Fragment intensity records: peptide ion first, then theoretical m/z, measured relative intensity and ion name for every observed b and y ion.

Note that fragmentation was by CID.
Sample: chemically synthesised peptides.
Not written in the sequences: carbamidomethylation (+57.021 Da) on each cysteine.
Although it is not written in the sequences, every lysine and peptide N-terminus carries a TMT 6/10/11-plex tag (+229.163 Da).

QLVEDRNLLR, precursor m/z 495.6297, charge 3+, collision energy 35
393.733 / 100.0 = y6(2+)
336.219 / 45.0 = y5(2+)
655.885 / 45.0 = b9(2+)
699.424 / 40.0 = b4
471.313 / 15.0 = b2
599.343 / 15.0 = b8(2+)
814.451 / 13.0 = b5
570.381 / 11.0 = b3
175.119 / 10.0 = y1
542.801 / 10.0 = b7(2+)
515.330 / 8.0 = y4
358.229 / 7.0 = b1
485.780 / 5.0 = b6(2+)
564.330 / 4.0 = y9(2+)
671.431 / 4.0 = y5
288.203 / 3.0 = y2
401.287 / 3.0 = y3
507.788 / 1.0 = y8(2+)

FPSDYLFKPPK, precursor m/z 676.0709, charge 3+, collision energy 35
728.916 / 100.0 = b8(2+)
825.968 / 76.0 = b10(2+)
570.381 / 73.0 = y3
376.276 / 40.0 = y1
377.239 / 35.0 = b1
537.857 / 15.0 = y5(2+)
464.323 / 13.0 = y4(2+)
473.328 / 12.0 = y2
927.639 / 10.0 = y4
839.414 / 7.0 = b5
594.399 / 6.0 = y6(2+)
952.498 / 6.0 = b6
1099.566 / 5.0 = b7
777.442 / 4.0 = b9(2+)
474.291 / 3.0 = b2
1074.708 / 3.0 = y5
285.694 / 2.0 = y3(2+)
561.323 / 2.0 = b3
733.445 / 2.0 = y8(2+)
1456.824 / 2.0 = b8

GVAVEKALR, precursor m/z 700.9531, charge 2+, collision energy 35
685.408 / 100.0 = b5
613.897 / 80.0 = b8(2+)
716.498 / 74.0 = y4
1226.787 / 64.0 = b8
1015.646 / 58.0 = y7
557.355 / 52.0 = b7(2+)
457.297 / 45.0 = b3
556.366 / 40.0 = b4
386.260 / 32.0 = b2
287.192 / 28.0 = b1
845.541 / 27.0 = y5
1114.715 / 22.0 = y8
521.837 / 20.0 = b6(2+)
944.609 / 19.0 = y6
1113.703 / 17.0 = b7
508.327 / 16.0 = y7(2+)
472.808 / 14.0 = y6(2+)
359.240 / 13.0 = y3
1042.666 / 11.0 = b6
288.203 / 2.0 = y2

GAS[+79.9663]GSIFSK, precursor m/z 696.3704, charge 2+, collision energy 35
867.514 / 100.0 = y6
610.376 / 47.0 = y3
376.276 / 30.0 = y1
463.308 / 26.0 = y2
723.460 / 23.0 = y4
669.281 / 15.0 = b5
358.229 / 14.0 = b2
1016.465 / 13.0 = b8
525.227 / 12.0 = b3
929.433 / 11.0 = b7
810.492 / 10.0 = y5
287.192 / 7.0 = b1
1034.512 / 7.0 = y7
782.365 / 5.0 = b6
553.278 / 4.0 = y8(2+)
582.249 / 3.0 = b4
1105.549 / 1.0 = y8

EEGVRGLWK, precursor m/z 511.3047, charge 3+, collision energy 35
522.829 / 100.0 = y7(2+)
587.351 / 78.0 = y8(2+)
562.355 / 66.0 = y2
488.255 / 54.0 = b2
376.276 / 53.0 = y1
400.727 / 48.0 = b5(2+)
732.461 / 47.0 = y4
578.819 / 27.0 = b8(2+)
644.345 / 21.0 = b4
359.213 / 19.0 = b1
545.277 / 19.0 = b3
485.780 / 11.0 = b7(2+)
675.439 / 10.0 = y3
429.238 / 6.0 = b6(2+)
494.319 / 6.0 = y6(2+)
281.681 / 5.0 = y2(2+)
444.784 / 3.0 = y5(2+)
188.642 / 2.0 = y1(2+)
800.446 / 2.0 = b5
888.562 / 1.0 = y5
970.552 / 1.0 = b7

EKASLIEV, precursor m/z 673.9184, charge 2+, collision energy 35
615.379 / 100.0 = b7(2+)
550.858 / 66.0 = b6(2+)
494.316 / 51.0 = b5(2+)
437.774 / 18.0 = b4(2+)
987.624 / 5.0 = b5
988.624 / 5.0 = y7
359.213 / 4.0 = b1
1100.708 / 4.0 = b6
874.540 / 2.0 = b4
473.297 / 1.0 = y4
716.471 / 1.0 = b2
787.508 / 1.0 = b3

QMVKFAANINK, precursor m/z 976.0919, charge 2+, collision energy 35
788.483 / 100.0 = y5
945.596 / 97.0 = b4
1006.588 / 79.0 = y7
1363.846 / 70.0 = y8
797.481 / 67.0 = y10(2+)
859.520 / 67.0 = y6
1163.701 / 63.0 = b6
1593.955 / 60.0 = y10
490.319 / 59.0 = y2
717.446 / 59.0 = y4
1092.664 / 59.0 = b5
1461.865 / 58.0 = b9
1348.781 / 55.0 = b8
1575.908 / 50.0 = b10
1234.738 / 49.0 = b7
1462.915 / 45.0 = y9
489.269 / 43.0 = b2
731.436 / 41.0 = b9(2+)
376.276 / 39.0 = y1
674.894 / 38.0 = b8(2+)
588.338 / 34.0 = b3
603.403 / 27.0 = y3
358.229 / 25.0 = b1
682.427 / 20.0 = y8(2+)
546.836 / 11.0 = b5(2+)
731.961 / 9.0 = y9(2+)
582.354 / 5.0 = b6(2+)
617.873 / 4.0 = b7(2+)
430.264 / 2.0 = y6(2+)

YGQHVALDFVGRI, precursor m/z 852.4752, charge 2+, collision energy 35
1113.589 / 100.0 = b8
591.361 / 94.0 = y5
786.928 / 56.0 = b12(2+)
814.441 / 36.0 = b5
706.388 / 32.0 = y6
557.298 / 31.0 = b8(2+)
715.372 / 27.0 = b4
890.509 / 27.0 = y8
578.314 / 22.0 = b3
1126.637 / 22.0 = y10
819.472 / 21.0 = y7
885.478 / 16.0 = b6
1311.717 / 16.0 = y12
989.578 / 14.0 = y9
998.562 / 13.0 = b7
630.832 / 11.0 = b9(2+)
393.234 / 10.0 = b1
443.243 / 9.0 = b6(2+)
450.255 / 7.0 = b2
708.877 / 6.0 = b11(2+)
680.367 / 5.0 = b10(2+)
1254.695 / 5.0 = y11
1260.657 / 5.0 = b9
1359.726 / 5.0 = b10
345.224 / 4.0 = y3
444.293 / 4.0 = y4
499.785 / 4.0 = b7(2+)
1416.747 / 3.0 = b11
288.203 / 2.0 = y2
563.822 / 2.0 = y10(2+)
410.240 / 1.0 = y7(2+)
627.851 / 1.0 = y11(2+)
656.362 / 1.0 = y12(2+)

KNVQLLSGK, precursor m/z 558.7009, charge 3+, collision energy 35
521.345 / 100.0 = b5(2+)
464.803 / 84.3 = b4(2+)
520.329 / 57.1 = y3
577.887 / 35.7 = b6(2+)
633.413 / 28.6 = y4
433.297 / 24.3 = y2
544.337 / 22.9 = y8(2+)
621.403 / 22.9 = b7(2+)
400.773 / 21.4 = b3(2+)
746.497 / 18.6 = y5
376.276 / 17.1 = y1
351.239 / 11.4 = b2(2+)
649.913 / 11.4 = b8(2+)
874.556 / 8.6 = y6
294.218 / 2.9 = b1(2+)
487.316 / 2.9 = y7(2+)
701.471 / 2.9 = b2
800.539 / 2.9 = b3
928.598 / 2.9 = b4
973.624 / 2.9 = y7
587.428 / 1.4 = b1
1041.682 / 1.4 = b5
1087.667 / 1.4 = y8

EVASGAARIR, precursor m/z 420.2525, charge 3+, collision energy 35
486.277 / 100.0 = b8(2+)
529.318 / 70.2 = b3
175.119 / 61.4 = y1
542.819 / 57.9 = b9(2+)
458.281 / 50.9 = b2
450.772 / 38.6 = y9(2+)
401.238 / 33.3 = y8(2+)
515.341 / 33.3 = y4
673.372 / 29.8 = b5
359.213 / 28.1 = b1
288.203 / 21.1 = y2
616.350 / 17.5 = b4
365.720 / 15.8 = y7(2+)
293.693 / 8.8 = y5(2+)
322.204 / 8.8 = y6(2+)
744.409 / 8.8 = b6
258.174 / 5.3 = y4(2+)
444.304 / 5.3 = y3
586.378 / 5.3 = y5
643.400 / 5.3 = y6
144.605 / 3.5 = y2(2+)
730.432 / 3.5 = y7
801.469 / 3.5 = y8
815.446 / 3.5 = b7
222.656 / 1.8 = y3(2+)

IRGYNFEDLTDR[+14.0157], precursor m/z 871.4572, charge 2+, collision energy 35
518.293 / 100.0 = y4
1224.621 / 55.0 = b8
612.814 / 30.0 = b8(2+)
633.320 / 22.0 = y5
1553.780 / 17.0 = b11
1109.594 / 15.0 = b7
833.483 / 12.0 = b5
499.355 / 11.0 = b2
1243.559 / 11.0 = y10
669.356 / 6.0 = b9(2+)
700.334 / 6.0 = y11(2+)
343.254 / 5.0 = b1
556.377 / 4.0 = b3
909.431 / 4.0 = y7
405.209 / 3.0 = y3
555.301 / 3.0 = b7(2+)
719.440 / 3.0 = b4
980.552 / 3.0 = b6
1023.474 / 3.0 = y8
304.162 / 2.0 = y2
490.779 / 2.0 = b6(2+)
1337.705 / 2.0 = b9
1399.660 / 2.0 = y11
762.363 / 1.0 = y6
1186.537 / 1.0 = y9
1438.753 / 1.0 = b10